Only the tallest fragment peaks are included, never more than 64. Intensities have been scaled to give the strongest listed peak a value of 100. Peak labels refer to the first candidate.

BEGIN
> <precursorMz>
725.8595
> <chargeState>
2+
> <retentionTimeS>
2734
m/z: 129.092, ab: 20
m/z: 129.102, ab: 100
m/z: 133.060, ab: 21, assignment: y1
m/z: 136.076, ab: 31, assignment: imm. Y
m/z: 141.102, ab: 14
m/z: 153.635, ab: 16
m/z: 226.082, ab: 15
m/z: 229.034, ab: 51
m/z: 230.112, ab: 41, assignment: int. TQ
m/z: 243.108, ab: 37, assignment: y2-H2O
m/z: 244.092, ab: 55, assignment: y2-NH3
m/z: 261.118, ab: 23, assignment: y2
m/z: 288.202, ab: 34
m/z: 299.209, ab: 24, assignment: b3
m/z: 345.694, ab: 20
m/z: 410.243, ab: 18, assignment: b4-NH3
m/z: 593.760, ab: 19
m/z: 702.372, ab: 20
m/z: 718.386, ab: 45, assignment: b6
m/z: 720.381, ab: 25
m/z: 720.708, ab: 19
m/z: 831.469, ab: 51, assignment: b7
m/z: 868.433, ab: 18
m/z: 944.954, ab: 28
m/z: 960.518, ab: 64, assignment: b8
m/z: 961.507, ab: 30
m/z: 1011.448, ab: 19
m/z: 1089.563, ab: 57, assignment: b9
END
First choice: KAVQQYLEETQN (prob. 99%)
Mods: none
Molecular formula: C62H99N17O23
Monoisotopic mass: 1449.7100 Da
Error: -3.8 ppm
Cleavages seen: 7 of 11
Protein match: A-kinase anchor protein 7 isoforms alpha and beta (AKAP7, O43687)
Protein positions: 66-77
Organism: Homo sapiens
Stretches of unproven order: K1-V3, Q4-Y6

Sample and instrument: Derived from Homo sapiens. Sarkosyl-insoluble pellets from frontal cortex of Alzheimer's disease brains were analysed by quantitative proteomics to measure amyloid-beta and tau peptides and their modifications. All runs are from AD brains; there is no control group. Digestion of the proteins employed Lys-N. Acquisition: HCD on Orbitrap Eclipse.